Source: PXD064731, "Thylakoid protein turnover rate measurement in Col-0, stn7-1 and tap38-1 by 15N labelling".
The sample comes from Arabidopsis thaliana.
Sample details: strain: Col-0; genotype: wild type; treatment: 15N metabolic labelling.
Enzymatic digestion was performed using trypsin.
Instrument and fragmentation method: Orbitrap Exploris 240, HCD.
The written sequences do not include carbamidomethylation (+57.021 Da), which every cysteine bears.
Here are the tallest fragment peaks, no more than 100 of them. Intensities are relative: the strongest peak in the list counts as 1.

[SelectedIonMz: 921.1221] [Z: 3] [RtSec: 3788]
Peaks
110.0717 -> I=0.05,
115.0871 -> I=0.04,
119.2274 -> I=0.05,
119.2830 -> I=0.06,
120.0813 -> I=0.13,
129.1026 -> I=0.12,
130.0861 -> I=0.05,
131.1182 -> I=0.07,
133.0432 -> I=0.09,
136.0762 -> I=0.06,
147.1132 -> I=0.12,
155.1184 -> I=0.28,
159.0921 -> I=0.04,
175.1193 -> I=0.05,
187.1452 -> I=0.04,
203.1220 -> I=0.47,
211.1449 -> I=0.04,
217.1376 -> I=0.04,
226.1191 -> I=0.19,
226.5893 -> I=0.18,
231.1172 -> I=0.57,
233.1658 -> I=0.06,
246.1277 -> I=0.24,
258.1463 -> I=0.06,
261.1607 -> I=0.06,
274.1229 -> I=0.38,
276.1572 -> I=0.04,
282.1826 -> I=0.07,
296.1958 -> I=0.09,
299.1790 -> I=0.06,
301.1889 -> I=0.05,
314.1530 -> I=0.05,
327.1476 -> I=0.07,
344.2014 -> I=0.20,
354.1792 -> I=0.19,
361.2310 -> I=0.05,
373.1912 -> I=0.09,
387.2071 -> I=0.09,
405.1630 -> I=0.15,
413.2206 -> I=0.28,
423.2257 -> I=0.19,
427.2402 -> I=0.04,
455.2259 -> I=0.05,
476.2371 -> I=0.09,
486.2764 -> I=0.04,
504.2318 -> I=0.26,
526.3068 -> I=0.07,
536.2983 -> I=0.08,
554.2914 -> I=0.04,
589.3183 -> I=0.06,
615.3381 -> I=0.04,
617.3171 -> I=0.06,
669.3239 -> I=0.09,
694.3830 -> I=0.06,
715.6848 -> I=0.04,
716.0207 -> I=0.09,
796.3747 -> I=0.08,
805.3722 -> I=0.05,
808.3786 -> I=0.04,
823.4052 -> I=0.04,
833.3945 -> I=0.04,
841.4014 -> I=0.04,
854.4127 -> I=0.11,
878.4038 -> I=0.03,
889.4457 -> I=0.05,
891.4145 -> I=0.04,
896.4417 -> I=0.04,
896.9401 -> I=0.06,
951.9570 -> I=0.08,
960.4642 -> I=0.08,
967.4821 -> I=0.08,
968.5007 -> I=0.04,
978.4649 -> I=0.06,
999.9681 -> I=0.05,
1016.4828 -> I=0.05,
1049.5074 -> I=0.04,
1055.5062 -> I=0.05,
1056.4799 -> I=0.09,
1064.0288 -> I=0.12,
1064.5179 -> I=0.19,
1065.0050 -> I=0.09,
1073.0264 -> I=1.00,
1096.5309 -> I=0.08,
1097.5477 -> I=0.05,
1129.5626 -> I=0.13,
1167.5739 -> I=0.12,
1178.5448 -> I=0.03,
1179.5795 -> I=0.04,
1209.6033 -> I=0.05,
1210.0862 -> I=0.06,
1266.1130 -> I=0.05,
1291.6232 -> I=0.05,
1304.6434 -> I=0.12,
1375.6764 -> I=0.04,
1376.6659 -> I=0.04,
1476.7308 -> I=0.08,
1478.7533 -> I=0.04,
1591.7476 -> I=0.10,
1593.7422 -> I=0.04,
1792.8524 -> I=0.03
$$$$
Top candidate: VMLCIPQQTVDTAHAEICGTIFEK
Confidence in the match: 99%
Mods: only the fixed ones | Molecular formula: C119H193N31O38S3 | Theoretical neutral mass: 2760.3285 Da | Precursor error: +5.8 ppm | Bonds covered: 19 of 23 | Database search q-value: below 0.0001 | Measured neutral mass: 2760.344 Da
Assigned peaks:
1073.0264  y19^2
231.1172  b2
203.1220  a2
274.1229  int. LC
504.2318  b4
246.1277  int. LC-CO
344.2014  b3
226.1191  int. PQ
354.1792  int. PQQ
1064.5179  y19-NH3^2
423.2257  y3
405.1630  int. MLC
120.0813  imm. F
1129.5626  y20^2
1304.6434  y11
1167.5739  y10
129.1026  y1-H2O
147.1132  y1
1064.0288  y19-H2O^2
854.4127  y7
1591.7476  y14
133.0432  imm. C(cam)
669.3239  int. PQQTVD
387.2071  int. LCI
476.2371  a4
796.3747  y14^2
1476.7308  y13
1096.5309  y9
536.2983  y4
967.4821  y8
951.9570  y17-NH3^2
960.4642  y17^2
896.9401  y16^2 13C
233.1658  int. IF-CO
589.3183  a5
694.3830  y6
261.1607  int. IF
258.1463  y2-H2O
617.3171  b5
455.2259  int. PQQT
110.0717  imm. H
1266.1130  y22^2
130.0861  y1-NH3
554.2914  int. PQQTV
1375.6764  y12
896.4417  y16^2
833.3945  b15^2
276.1572  y2
211.1449  int. IP